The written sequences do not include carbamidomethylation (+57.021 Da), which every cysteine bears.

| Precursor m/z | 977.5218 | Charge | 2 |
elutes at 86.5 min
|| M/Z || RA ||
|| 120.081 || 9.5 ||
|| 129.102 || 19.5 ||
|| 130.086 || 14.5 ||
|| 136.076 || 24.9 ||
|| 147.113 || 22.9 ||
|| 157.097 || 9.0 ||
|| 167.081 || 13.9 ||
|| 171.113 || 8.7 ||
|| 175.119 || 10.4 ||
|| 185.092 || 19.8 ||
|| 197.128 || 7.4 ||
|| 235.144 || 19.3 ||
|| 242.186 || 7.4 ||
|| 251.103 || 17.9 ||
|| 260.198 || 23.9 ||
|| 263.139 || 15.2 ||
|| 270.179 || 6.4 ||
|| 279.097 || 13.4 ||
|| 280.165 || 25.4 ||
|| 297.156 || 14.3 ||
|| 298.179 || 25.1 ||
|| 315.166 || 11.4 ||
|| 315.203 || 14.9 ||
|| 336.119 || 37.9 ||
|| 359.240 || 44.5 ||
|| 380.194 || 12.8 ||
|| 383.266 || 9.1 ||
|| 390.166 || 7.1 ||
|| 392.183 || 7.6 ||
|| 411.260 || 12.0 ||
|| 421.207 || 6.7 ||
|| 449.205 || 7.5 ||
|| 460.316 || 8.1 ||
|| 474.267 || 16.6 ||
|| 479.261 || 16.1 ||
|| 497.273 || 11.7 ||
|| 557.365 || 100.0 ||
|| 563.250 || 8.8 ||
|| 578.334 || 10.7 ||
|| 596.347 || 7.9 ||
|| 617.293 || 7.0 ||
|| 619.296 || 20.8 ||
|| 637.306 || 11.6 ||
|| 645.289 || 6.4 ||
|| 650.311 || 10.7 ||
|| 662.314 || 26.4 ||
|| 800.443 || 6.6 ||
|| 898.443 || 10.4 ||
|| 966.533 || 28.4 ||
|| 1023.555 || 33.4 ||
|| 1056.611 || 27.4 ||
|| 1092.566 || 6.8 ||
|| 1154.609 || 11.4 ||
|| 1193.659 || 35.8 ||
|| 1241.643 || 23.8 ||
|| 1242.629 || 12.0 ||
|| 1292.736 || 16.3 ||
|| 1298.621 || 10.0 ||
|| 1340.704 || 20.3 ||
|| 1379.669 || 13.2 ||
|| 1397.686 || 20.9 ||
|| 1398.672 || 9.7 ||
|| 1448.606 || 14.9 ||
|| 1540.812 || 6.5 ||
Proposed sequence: DYGLNVVHGQNTVPSIIK
Confidence in the match: very high, 99%
Chemical formula: C87H140N24O27; Theoretical neutral mass: 1953.0320 Da; Mass error: -1.5 ppm; Explained intensity: 59%; Backbone bonds with an ion: 12 of 17; Order not shown by the fragments: D1-Y2, G9-T12, S15-I16
Marked peaks: 129.102 -> y1-H2O, 130.086 -> y1-NH3, 136.076 -> immonium Y, 147.113 -> y1, 157.097 -> internal-PS-CO, 167.081 -> internal-PS-H2O, 171.113 -> internal-GL, 185.092 -> internal-PS, 197.128 -> internal-VP, 242.186 -> y2-H2O, 251.103 -> a2, 260.198 -> y2, 279.097 -> b2, 280.165 -> internal-TVP-H2O, 297.156 -> internal-NTV-H2O, 298.179 -> internal-TVP, 315.166 -> internal-NTV, 336.119 -> b3, 411.260 -> internal-PSII, 421.207 -> a4, 449.205 -> b4, 460.316 -> y4, 557.365 -> y5, 563.250 -> b5, 645.289 -> b6-NH3, 662.314 -> b6, 898.443 -> b8, 1056.611 -> y10, 1193.659 -> y11, 1292.736 -> y12, 1298.621 -> b12, 1379.669 -> b13-H2O, 1397.686 -> b13

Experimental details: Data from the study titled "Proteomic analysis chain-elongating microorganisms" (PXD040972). Sample conditions: organism: Clostridium kluyveri-dominated enrichment culture; material: cell pellet; medium: mineral medium. Peptides were produced with trypsin as the protease. The measurements used Q Exactive as the mass spectrometer and HCD for fragmentation.